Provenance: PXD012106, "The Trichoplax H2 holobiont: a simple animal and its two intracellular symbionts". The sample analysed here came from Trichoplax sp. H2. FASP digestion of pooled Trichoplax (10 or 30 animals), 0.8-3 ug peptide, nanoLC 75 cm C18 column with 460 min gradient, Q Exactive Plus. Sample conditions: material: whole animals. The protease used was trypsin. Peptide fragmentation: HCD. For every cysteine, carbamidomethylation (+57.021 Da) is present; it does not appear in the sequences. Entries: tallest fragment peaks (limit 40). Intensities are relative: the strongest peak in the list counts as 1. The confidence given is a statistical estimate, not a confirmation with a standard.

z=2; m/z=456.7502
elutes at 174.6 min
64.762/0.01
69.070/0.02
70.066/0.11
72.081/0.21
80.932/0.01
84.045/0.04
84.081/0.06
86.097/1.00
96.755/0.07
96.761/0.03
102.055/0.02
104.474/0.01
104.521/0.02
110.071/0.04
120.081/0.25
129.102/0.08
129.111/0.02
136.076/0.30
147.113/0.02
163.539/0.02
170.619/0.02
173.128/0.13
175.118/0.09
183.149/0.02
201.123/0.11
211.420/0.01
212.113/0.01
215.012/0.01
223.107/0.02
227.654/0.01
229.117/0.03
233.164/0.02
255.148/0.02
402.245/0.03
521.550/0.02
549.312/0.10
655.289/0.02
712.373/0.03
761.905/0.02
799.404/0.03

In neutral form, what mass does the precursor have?
Neutral mass: 911.486 Da; formula: (m/z − 1.00728) × 2.

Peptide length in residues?
7 residues.

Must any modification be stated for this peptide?
No modifications to list.

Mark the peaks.
175.118 y1 +R | 402.245 y3 +NL | 549.312 y4 +F | 712.373 y5 +Y | 799.404 y6 +S | 201.123 b2 +LS | 173.128 a2 | 86.097 immonium L/I | 120.081 immonium F | 136.076 immonium Y

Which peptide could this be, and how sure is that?
* LSYFNLR (high, 98%)

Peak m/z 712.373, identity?
At m/z 712.373 the ion is y5, which denotes the last 5 residues (YFNLR), charge 1+.

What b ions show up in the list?
b2.